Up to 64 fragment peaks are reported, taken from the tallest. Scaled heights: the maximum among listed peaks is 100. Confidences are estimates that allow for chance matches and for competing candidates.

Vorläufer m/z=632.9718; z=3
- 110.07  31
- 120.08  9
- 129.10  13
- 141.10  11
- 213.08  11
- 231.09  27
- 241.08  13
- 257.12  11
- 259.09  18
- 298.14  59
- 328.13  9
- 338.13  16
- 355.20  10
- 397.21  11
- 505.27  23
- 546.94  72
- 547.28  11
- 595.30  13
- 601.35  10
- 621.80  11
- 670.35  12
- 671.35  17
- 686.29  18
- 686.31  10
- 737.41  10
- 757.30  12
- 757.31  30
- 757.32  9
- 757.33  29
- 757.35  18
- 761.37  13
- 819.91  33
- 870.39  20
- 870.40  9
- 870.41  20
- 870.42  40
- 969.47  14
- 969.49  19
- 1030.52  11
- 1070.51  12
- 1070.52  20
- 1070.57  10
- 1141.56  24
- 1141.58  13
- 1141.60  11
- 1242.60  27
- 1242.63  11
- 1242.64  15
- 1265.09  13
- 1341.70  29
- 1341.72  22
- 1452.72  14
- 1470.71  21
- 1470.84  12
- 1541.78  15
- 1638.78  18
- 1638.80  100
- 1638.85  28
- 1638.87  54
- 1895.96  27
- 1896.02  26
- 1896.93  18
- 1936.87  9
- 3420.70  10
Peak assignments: y(4)-H2O^2 = 213.08, a(2) = 231.09, b(2)-H2O = 241.08, b(2) = 259.09, EPA internal = 298.14, y(3) = 328.13, b(3)-H2O = 338.13, PAEV internal = 397.21, y(16)^3 = 546.94, y(16)^3 isotope = 547.28, y(12)^2 = 621.80, y(13)^2 = 671.35, y(6) = 686.29, y(7) = 757.32, y(16)^2 = 819.91, y(8) = 870.41, y(9) = 969.47, y(10) = 1070.52, y(11) = 1141.56, y(12) = 1242.60, y(13) = 1341.70, y(14)-H2O = 1452.72, y(14) = 1470.71, y(15) = 1541.78, y(16) = 1638.80
ID: EEPAEVTATVLASRDDHG - 0.99
Bond coverage: 12 of 17 | Source protein: Intercellular adhesion molecule 3 (ICAM3, P32942) | Organism: Homo sapiens

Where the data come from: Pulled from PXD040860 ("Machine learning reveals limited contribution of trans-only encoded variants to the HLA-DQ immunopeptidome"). Sample source (organism): Homo sapiens. Conditions of this sample: run type: fraction series; strain: IHW09060; material: HLA-homozygous B lymphoblastoid cells; medium: RPMI with 15% fetal bovine serum and sodium pyruvate; extract: HLA-DQ-bound peptides (SPVL3 antibody affinity eluate); fraction: RP-HPLC fraction 21. Proteolytic digestion was not part of the sample preparation. Acquisition was done on TripleTOF 5600.